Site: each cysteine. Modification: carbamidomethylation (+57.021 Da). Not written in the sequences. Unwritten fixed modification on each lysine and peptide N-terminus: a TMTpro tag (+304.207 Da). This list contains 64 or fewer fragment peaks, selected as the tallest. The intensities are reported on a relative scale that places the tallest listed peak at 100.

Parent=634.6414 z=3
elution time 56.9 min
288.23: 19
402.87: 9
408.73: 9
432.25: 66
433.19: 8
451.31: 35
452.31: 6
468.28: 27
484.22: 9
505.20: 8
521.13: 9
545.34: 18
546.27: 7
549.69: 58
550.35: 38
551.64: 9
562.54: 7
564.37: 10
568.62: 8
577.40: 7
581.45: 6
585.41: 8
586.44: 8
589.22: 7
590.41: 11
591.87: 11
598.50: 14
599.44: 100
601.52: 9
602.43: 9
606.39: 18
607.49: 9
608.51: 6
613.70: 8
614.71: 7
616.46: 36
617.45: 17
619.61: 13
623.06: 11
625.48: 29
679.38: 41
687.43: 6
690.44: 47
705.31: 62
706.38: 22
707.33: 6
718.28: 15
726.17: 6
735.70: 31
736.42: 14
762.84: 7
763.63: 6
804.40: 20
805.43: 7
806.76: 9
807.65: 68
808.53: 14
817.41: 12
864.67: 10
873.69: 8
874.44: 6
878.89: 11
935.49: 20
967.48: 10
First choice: DVSEEAYVCLPCR
ID confidence: firm
Modified residues: only the fixed ones; Precursor mass error: +2.1 ppm; Matched intensity: 49%; Bonds covered: 7 of 12; Protein match: Metabotropic glycine receptor (GPR158, Q5T848); Protein positions: 384-396; Protein's organism: Homo sapiens
Peak identities:
- 402.87: y6++
- 432.25: y3+
- 433.19: y3+ isotope
- 468.28: b6++
- 484.22: y7++
- 545.34: y4+
- 546.27: y4+ isotope
- 549.69: b7++
- 590.41: b8-H2O++
- 599.44: b8++
- 606.39: b3+
- 607.49: b3+ isotope
- 679.38: b9++
- 687.43: y5-H2O+
- 705.31: y5+
- 706.38: y5+ isotope
- 735.70: b10++
- 804.40: y6+
- 805.43: y6+ isotope
- 864.67: b12++
- 935.49: b6+
- 967.48: y7+

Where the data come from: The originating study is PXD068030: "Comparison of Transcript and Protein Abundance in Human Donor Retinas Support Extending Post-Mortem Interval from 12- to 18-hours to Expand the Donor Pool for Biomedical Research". The material is from Homo sapiens. Experimental condition: material: retina (macular punch inferior to fovea); mixed in multiplex: post-mortem interval 12 h and 18 h, 7 donors; fraction: high pH fraction 20% acetonitrile. Enzymatic digestion was performed using trypsin. Instrument and fragmentation method: Orbitrap Eclipse, CID. MS2 resolution: low (0.5 m/z tolerance).